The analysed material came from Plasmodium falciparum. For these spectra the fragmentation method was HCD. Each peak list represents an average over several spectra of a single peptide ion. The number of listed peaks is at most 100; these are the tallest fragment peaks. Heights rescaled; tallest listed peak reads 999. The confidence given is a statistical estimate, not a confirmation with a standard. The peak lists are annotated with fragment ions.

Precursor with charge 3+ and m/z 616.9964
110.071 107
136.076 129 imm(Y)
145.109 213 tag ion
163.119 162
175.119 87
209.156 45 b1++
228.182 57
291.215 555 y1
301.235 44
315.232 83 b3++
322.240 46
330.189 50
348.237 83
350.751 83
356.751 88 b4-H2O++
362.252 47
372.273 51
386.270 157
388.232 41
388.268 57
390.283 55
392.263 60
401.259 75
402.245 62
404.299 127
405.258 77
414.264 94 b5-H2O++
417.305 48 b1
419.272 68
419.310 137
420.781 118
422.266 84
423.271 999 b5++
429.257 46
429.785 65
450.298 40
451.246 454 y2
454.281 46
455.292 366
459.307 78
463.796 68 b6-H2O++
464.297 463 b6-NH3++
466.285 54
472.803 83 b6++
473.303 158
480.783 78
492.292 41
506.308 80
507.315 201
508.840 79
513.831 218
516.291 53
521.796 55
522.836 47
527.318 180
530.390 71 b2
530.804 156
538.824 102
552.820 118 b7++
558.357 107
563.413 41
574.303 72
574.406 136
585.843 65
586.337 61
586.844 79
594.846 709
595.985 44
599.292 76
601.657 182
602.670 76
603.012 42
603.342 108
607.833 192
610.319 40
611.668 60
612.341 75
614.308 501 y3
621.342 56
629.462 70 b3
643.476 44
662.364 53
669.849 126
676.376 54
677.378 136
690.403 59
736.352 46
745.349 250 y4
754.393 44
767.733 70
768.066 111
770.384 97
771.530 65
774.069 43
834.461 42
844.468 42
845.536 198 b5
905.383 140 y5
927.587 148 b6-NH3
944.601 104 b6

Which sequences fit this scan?
[iTRAQ4plex]-K[iTRAQ4plex]IVTDVC[Carbamidomethyl]MYC[Carbamidomethyl]K[iTRAQ4plex] (confidence 99%)

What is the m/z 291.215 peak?
That's y1 at m/z 291.215, in other words the last residue (K), charge 1+.

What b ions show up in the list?
b1, b2, b3, b5, b6 and b7.